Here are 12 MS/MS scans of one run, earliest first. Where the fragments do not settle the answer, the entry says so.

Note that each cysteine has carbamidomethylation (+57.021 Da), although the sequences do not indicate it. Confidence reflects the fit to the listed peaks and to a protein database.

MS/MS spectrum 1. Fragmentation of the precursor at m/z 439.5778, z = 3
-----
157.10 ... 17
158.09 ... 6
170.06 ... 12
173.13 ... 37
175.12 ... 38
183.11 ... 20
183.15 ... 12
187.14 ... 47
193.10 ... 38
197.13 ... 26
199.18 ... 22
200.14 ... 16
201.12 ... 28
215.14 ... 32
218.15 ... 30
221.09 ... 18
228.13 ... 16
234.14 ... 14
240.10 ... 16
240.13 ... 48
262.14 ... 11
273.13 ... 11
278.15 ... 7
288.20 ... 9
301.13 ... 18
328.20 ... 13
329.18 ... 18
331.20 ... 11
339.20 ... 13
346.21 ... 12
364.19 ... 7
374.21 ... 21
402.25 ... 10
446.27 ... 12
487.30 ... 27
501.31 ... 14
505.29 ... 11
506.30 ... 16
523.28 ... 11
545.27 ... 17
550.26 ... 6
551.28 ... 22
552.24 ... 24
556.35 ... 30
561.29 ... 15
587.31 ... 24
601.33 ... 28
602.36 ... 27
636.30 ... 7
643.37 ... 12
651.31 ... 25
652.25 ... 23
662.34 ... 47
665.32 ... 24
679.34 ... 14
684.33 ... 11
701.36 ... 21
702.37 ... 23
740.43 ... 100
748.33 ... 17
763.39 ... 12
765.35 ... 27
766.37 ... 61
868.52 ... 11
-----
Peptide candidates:
1. VGYEKPSPIQAK: 99%
Error: -1.5 ppm
Explained peaks: y2 = 218.15, y3 = 346.21, y5 = 556.35, y6 = 643.37, y7 = 740.43, y8 = 868.52, b2 = 157.10, y2-H2O = 200.14, y2-NH3 = 201.12, y3-H2O = 328.20, y3-NH3 = 329.18

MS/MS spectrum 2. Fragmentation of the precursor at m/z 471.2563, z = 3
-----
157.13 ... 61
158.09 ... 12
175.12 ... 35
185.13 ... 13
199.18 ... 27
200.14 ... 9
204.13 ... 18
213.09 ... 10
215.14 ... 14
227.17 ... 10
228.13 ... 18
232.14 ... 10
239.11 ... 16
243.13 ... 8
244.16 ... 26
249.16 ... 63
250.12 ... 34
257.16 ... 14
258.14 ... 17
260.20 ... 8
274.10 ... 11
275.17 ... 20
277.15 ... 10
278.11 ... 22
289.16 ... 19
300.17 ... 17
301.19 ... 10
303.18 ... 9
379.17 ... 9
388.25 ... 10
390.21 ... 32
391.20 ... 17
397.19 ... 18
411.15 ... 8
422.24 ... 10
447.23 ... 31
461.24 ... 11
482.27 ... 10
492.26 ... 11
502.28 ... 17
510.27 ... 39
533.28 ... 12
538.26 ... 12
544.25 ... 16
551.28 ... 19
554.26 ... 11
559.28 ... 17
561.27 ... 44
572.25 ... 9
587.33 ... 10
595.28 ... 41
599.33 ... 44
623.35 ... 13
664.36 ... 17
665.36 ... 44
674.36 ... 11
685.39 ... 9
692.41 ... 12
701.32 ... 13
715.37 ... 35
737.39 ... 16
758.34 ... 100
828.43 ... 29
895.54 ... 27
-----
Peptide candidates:
1. HTSALLNLNGSAGR selected as M+1: 99%
Explained peaks: y1 = 175.12, y2 = 232.14, y3 = 303.18, y4 = 390.21, y5 = 447.23, y6 = 561.27, y7 = 674.36, b2 = 239.11, b4 = 397.19, b5 = 510.27, b6 = 623.35, b7 = 737.39, y1-NH3 = 158.09, y6-NH3 = 544.25, b4-H2O = 379.17, b5-H2O = 492.26, a5 = 482.27

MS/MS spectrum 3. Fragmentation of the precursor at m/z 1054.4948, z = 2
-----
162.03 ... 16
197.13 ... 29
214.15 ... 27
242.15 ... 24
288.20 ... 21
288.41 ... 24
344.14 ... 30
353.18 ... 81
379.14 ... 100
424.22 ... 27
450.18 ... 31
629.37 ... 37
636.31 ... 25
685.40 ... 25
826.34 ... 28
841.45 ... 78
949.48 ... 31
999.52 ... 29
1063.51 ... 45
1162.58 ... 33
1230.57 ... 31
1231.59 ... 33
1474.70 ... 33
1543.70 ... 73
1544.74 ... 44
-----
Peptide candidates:
1. CAFAINAQTCGAPDGQGVIR selected as M+2: 85%
Explained peaks: y2 = 288.20, y6 = 629.37, y8 = 841.45, y12 = 1230.57, y15 = 1543.70, b3 = 379.14, b4 = 450.18

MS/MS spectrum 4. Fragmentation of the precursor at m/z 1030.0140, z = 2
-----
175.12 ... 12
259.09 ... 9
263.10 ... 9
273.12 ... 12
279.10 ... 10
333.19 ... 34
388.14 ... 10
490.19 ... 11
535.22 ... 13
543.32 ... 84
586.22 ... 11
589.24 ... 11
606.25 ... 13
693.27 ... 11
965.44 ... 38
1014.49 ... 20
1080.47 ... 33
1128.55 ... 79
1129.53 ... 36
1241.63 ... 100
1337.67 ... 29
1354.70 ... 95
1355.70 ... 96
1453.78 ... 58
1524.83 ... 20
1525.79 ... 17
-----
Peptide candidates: no confident match

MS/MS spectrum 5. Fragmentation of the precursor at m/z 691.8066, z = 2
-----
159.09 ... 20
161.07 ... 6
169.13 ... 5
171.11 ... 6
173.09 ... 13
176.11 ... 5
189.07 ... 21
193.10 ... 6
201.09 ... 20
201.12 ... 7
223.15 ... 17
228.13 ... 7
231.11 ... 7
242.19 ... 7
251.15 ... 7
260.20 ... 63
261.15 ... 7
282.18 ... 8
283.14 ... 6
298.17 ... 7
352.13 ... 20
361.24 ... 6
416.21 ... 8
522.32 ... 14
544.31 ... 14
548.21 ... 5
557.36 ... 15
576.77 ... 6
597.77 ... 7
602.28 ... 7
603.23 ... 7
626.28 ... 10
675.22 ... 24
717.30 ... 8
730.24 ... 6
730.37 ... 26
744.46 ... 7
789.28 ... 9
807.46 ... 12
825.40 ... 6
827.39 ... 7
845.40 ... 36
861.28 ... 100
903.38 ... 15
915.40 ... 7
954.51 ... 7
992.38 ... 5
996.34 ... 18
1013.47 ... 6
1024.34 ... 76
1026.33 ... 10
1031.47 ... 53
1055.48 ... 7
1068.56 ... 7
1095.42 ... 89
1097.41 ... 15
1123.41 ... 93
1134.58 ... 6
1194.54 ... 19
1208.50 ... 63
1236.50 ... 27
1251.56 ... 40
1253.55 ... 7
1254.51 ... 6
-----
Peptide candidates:
1. MGYWDADYVIK plus a sodium ion in place of a proton (+21.982 Da), site not determined: 90%
Explained peaks: y2 = 260.20, y4 = 522.32, y7 = 845.40, y8 = 1031.47, y9 = 1194.54, y9++ = 597.77, y10 = 1251.56, y10++ = 626.28, b2 = 189.07, b3 = 352.13, b5 = 675.22, b7 = 861.28, b8 = 1024.34, b9 = 1123.41, b10 = 1236.50, y2-H2O = 242.19, y7-H2O = 827.39, y8-H2O = 1013.47, a2 = 161.07, a8 = 996.34, a9 = 1095.42, a10 = 1208.50, immonium W = 159.09

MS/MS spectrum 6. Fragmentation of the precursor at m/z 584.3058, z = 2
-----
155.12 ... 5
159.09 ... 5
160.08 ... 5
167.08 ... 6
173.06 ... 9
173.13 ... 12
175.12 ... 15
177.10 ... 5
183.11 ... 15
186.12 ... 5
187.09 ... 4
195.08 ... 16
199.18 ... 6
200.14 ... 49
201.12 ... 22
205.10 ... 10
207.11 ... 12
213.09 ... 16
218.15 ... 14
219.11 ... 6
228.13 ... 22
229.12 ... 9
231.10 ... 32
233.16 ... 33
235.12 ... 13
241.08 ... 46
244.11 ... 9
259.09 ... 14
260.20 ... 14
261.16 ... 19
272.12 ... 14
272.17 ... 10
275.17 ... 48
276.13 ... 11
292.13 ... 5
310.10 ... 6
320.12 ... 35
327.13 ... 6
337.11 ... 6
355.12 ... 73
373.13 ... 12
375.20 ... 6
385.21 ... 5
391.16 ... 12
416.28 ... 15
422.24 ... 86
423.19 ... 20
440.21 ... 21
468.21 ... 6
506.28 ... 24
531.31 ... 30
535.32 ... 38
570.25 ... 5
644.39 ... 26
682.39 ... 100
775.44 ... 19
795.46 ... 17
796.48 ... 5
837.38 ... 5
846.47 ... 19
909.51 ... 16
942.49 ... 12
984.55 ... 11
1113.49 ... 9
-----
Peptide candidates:
1. EENIFIFGAK: 99%
Error: -0.1 ppm
Explained peaks: y2 = 218.15, y3 = 275.17, y4 = 422.24, y5 = 535.32, y6 = 682.39, y7 = 795.46, y8 = 909.51, b2 = 259.09, b3 = 373.13, y2-H2O = 200.14, y2-NH3 = 201.12, b2-H2O = 241.08, b3-H2O = 355.12, b4-H2O = 468.21, a2 = 231.10, internal FG-CO = 177.10, internal FG = 205.10, internal NI = 228.13, internal IF-CO = 233.16, internal IF = 261.16, internal FGA = 276.13, internal NIF = 375.20

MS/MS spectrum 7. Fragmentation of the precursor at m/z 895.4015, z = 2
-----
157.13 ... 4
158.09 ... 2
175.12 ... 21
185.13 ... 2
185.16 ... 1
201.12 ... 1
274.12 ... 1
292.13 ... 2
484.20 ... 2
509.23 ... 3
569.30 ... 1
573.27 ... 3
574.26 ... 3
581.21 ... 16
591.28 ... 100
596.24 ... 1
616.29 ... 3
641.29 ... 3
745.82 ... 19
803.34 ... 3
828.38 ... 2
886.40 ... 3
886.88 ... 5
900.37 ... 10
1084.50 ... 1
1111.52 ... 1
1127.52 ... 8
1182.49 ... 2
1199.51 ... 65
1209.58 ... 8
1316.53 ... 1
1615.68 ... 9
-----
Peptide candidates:
1. ALDSGDYLLNDPFGDR + a sodium ion in place of a proton (+21.982 Da) (site open): 40%
Explained peaks: y1 = 175.12, y5 = 591.28, y10 = 1209.58, y14++ = 803.34, b2 = 185.13, b6 = 581.21, b11 = 1199.51, b15 = 1615.68, y1-NH3 = 158.09, y5-H2O = 573.27, y5-NH3 = 574.26, b11-NH3 = 1182.49, a2 = 157.13, precursor-H2O++ = 886.40, precursor-NH3++ = 886.88

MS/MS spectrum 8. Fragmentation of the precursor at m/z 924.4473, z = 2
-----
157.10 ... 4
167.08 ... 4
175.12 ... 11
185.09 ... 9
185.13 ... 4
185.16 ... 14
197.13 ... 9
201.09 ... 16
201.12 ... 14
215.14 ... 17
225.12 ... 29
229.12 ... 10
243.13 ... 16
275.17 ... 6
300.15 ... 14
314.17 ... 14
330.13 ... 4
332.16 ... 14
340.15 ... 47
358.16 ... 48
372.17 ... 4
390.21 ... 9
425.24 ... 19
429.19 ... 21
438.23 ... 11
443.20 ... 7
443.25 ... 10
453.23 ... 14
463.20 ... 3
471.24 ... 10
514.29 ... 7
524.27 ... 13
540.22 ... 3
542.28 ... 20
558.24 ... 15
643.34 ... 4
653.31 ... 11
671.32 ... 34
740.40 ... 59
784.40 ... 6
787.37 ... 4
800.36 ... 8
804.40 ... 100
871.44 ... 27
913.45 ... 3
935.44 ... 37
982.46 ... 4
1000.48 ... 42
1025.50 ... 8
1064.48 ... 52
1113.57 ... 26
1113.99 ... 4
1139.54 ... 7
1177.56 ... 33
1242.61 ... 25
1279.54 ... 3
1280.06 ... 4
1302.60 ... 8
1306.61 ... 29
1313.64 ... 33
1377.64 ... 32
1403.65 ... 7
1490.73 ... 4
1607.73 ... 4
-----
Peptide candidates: none found

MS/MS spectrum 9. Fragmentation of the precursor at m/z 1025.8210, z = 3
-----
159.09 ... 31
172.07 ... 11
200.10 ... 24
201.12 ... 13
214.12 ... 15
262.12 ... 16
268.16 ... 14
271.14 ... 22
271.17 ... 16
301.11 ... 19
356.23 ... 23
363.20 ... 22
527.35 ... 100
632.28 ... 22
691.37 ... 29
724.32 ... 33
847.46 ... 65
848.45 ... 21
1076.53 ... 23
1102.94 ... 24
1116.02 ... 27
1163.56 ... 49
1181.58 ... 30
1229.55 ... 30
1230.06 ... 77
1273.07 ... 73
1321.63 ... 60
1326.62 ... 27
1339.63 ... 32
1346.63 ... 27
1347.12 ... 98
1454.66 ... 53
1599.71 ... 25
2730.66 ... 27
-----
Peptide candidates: not identified

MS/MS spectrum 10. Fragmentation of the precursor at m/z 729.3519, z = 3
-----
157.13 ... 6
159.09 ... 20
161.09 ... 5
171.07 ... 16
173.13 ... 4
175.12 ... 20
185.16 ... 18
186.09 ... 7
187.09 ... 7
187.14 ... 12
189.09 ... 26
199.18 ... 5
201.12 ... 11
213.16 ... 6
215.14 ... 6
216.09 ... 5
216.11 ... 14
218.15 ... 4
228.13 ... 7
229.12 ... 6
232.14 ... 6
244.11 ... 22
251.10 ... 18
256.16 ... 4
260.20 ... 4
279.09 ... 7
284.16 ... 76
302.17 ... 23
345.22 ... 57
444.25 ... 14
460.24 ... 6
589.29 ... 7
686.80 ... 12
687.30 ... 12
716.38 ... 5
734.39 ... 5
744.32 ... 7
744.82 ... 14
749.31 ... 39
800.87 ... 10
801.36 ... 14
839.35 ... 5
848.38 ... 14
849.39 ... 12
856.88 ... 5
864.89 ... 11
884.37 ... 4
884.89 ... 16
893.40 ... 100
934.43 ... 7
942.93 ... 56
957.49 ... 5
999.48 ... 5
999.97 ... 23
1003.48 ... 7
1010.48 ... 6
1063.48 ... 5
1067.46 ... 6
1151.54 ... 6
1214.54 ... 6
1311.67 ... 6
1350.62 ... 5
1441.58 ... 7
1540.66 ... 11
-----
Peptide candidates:
1. STIVGQLDSSLSQVCEDIGR + a sodium ion in place of a proton (+21.982 Da) (site open): 90%
Explained peaks: y1 = 175.12, y2 = 232.14, y3 = 345.22, y4 = 460.24, y5 = 589.29, y6 = 749.31, y7 = 848.38, y9 = 1063.48, y12 = 1350.62, y13++ = 744.32, y14++ = 800.87, y15++ = 864.89, y16++ = 893.40, y17++ = 942.93, y18++ = 999.48, b2 = 189.09, b3 = 302.17, b10 = 1010.48, y16-NH3++ = 884.89, y17-NH3++ = 934.43, b2-H2O = 171.07, b3-H2O = 284.16, a2 = 161.09, internal SL-CO = 173.13, internal IV-CO = 185.16, internal GQ = 186.09, internal TI-CO = 187.14, internal SL = 201.12, internal IV = 213.16, internal TI = 215.14, internal QV = 228.13, internal DI = 229.12, internal LD(na) = 251.10

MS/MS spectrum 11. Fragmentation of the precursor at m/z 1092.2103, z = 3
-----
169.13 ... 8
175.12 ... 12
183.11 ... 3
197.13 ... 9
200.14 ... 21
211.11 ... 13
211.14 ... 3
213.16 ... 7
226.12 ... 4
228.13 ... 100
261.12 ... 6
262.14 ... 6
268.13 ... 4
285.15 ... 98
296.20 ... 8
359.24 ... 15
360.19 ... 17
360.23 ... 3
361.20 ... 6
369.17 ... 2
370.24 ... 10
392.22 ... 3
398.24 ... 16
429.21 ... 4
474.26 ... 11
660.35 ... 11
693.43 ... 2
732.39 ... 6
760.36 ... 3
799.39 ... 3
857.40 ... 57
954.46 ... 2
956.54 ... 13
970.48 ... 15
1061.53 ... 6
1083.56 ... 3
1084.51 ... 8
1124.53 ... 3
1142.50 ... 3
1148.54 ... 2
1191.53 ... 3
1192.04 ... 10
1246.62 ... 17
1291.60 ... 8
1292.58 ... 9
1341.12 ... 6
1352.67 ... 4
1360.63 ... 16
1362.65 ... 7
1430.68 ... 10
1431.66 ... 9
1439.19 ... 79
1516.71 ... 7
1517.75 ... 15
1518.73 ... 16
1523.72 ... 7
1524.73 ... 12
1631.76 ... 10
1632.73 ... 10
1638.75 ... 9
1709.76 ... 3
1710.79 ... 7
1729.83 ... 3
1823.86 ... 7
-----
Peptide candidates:
1. NLGIPVVSIVDTNSNPDGVDYIIPGNDDAIR and a sodium ion in place of a proton (+21.982 Da), position not fixed by the fragments: 90%
Explained peaks: y1 = 175.12, y3 = 359.24, y4 = 474.26, y7 = 760.36, y8 = 857.40, y8++ = 429.21, y9 = 970.48, y10 = 1083.56, y11 = 1246.62, y14 = 1517.75, y20++ = 1084.51, y22++ = 1191.53, y24++ = 1291.60, y25++ = 1341.12, y27++ = 1439.19, b2 = 228.13, b3 = 285.15, b4 = 398.24, b7 = 693.43, y27-NH3++ = 1430.68, b2-NH3 = 211.11, b3-NH3 = 268.13, a2 = 200.14, a4 = 370.24, internal PV-CO = 169.13, internal PV = 197.13, internal IP = 211.14, internal IV = 213.16, internal PVV = 296.20, y22++ isotope = 1192.04

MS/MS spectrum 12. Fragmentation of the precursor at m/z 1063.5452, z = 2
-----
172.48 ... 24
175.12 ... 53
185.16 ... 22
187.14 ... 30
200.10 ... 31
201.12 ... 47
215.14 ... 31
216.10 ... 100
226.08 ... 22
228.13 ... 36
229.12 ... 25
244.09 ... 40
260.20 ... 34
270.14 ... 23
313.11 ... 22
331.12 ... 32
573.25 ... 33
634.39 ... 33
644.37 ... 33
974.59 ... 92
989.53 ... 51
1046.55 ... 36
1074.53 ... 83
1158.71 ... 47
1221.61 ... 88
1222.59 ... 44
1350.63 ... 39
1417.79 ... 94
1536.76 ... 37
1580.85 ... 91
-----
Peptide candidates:
1. DGASSQYGSDAIAGVINFILK: 90%
Error: +3.1 ppm
Explained peaks: y2 = 260.20, y5 = 634.39, y9 = 974.59, y11 = 1158.71, y14 = 1417.79, y15 = 1580.85, b3 = 244.09, b4 = 331.12, b3-H2O = 226.08, b4-H2O = 313.11, a3 = 216.10, internal IN = 228.13

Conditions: Digested with trypsin. Spectra from Q Exactive.